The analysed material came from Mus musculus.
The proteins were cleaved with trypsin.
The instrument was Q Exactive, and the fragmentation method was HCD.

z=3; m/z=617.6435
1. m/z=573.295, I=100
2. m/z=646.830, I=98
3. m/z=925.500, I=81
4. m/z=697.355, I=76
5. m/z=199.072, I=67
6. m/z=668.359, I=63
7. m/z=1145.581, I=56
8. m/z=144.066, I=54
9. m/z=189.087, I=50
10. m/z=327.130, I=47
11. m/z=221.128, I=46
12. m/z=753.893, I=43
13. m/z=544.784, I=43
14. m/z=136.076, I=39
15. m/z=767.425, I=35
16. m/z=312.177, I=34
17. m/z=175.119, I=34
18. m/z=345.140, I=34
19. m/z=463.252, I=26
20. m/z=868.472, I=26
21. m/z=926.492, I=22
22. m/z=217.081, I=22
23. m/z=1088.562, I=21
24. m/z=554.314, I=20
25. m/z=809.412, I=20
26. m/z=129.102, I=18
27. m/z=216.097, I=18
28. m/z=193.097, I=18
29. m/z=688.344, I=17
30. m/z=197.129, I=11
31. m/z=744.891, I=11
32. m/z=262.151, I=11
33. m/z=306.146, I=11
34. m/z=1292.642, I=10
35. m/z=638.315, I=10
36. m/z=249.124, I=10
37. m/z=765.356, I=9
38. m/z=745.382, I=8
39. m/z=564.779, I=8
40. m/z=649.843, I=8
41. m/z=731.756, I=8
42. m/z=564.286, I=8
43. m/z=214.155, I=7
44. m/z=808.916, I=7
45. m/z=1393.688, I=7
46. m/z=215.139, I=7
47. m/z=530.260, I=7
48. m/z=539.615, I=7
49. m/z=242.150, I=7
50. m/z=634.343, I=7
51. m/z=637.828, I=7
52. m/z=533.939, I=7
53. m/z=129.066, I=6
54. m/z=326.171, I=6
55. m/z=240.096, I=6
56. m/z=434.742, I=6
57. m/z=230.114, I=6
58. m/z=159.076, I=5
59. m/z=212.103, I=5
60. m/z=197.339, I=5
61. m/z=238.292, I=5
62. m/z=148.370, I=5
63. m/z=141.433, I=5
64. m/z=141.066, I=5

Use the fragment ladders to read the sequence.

Precursor record: m/z 617.6435 | charge 3+ | neutral mass 1849.909 Da.

Start at 19.018 (water plus a proton) and follow the y series from the C-terminus:
y1 175.119: +156.101 = R
y2 312.177: +137.058 = H
y? 554.314: +242.137 = a gap, perhaps E + L/I, or K + N
y? 668.359: +114.045 = N
y? 767.425: +99.066 = V
y? 868.472: +101.047 = T
y? 925.500: +57.028 = G
y? 1088.562: +163.062 = Y
y? 1145.581: +57.019 = G
y? 1292.642: +147.061 = F
y? 1393.688: +101.046 = T
Mass difference, last y ion to MH+: 457.23 = a gap that this step does not resolve

Here is the b series, read from the N-terminus and starting from a proton (1.007):
b2 217.081: +216.074 = a gap, perhaps D + T, or E + S
b3 345.140: +128.059 = Q

b 345.140 plus y 1393.688 differs from the neutral mass plus two protons by 113.10 = L/I

These singly charged ions give only part of the sequence: <216.074>QLTFGYGTVN<242.137>HR. Any L could be I.

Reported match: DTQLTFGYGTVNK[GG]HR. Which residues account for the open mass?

DT accounts for the 216.074 gap (calc. 216.075).
K[GG] accounts for the 242.137 gap (calc. 242.138).
Its calculated mass is 1849.907 Da, and the precursor gives 1849.909.

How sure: very high
Labelled peaks: 136.08 (Y immonium); 141.07 (int(GT-H2O)); 159.08 (int(GT)); 175.12 (y1); 189.09 (a2); 197.13 (int(LT-H2O)); 199.07 (b2-H2O); 212.10 (int(TQ-H2O)); 214.16 (int(QL-CO)); 215.14 (int(LT)); 217.08 (b2); 221.13 (int(TF-CO)); 230.11 (int(TQ)); 242.15 (int(QL)); 249.12 (int(TF)); 306.15 (int(TFG)); 312.18 (y2); 326.17 (y4-NH3++); 327.13 (b3-H2O); 345.14 (b3); 434.74 (y6++); 463.25 (y7++); 544.78 (y8++); 554.31 (y3); 564.29 (y9-H2O++); 564.78 (y9-NH3++); 573.30 (y9++); 637.83 (y10-H2O++); 638.32 (y10-NH3++); 646.83 (y10++); 668.36 (y4); 688.34 (y11-H2O++); 697.36 (y11++); 744.89 (y12-H2O++); 745.38 (y12-NH3++); 753.89 (y12++); 767.43 (y5); 808.92 (y13-H2O++); 809.41 (y13-NH3++); 868.47 (y6); 925.50 (y7); 1088.56 (y8); 1145.58 (y9); 1292.64 (y10); 1393.69 (y11)